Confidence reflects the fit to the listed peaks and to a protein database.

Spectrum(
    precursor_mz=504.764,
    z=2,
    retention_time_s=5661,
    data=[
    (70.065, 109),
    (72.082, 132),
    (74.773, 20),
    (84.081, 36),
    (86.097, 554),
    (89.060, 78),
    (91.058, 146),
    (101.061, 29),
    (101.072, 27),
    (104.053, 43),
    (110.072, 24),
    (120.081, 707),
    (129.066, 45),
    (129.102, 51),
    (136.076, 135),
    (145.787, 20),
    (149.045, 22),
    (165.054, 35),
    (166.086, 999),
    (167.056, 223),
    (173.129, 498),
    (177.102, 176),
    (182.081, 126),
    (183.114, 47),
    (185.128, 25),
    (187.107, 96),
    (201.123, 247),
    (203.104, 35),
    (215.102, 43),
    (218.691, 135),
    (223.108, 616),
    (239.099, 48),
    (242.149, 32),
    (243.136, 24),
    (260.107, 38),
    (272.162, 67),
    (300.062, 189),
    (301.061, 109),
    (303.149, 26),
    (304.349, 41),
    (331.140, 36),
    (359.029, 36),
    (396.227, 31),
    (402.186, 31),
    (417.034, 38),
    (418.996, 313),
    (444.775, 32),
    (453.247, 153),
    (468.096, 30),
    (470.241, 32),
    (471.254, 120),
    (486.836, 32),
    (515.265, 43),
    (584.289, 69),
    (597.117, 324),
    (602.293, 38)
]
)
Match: TVAAAGMLAGF
Assignment confidence: 0.99
Formula: C45H73N11O13S; Monoisotopic mass: 1007.5110 Da; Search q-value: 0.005; Observed mass: 1007.513 Da; Stretches of unproven order: T1-V2, A4-G6, L8-A9
Matched peaks:
immonium V	72.08
immonium L/I	86.10
internal AG-28	101.07
immonium M	104.05
immonium F	120.08
internal AG	129.07
y1	166.09
a2	173.13
b2-18	183.11
internal LA	185.13
b2	201.12
y2	223.11
internal VAA	242.15
internal AGM	260.11
b3	272.16
b5-18	396.23
b6-18	453.25
b6	471.25
b7-18	584.29
b7	602.29

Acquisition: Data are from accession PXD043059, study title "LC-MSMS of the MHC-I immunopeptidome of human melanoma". This sample is of Homo sapiens origin. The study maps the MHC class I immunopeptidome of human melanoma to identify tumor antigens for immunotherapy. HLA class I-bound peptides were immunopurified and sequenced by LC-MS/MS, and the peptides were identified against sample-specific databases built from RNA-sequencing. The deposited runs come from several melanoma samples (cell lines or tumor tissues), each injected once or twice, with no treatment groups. Conditions of this sample: extract: MHC class I immunoprecipitated peptides. Protease treatment was omitted before the peptides were measured. Recorded on orbitrap.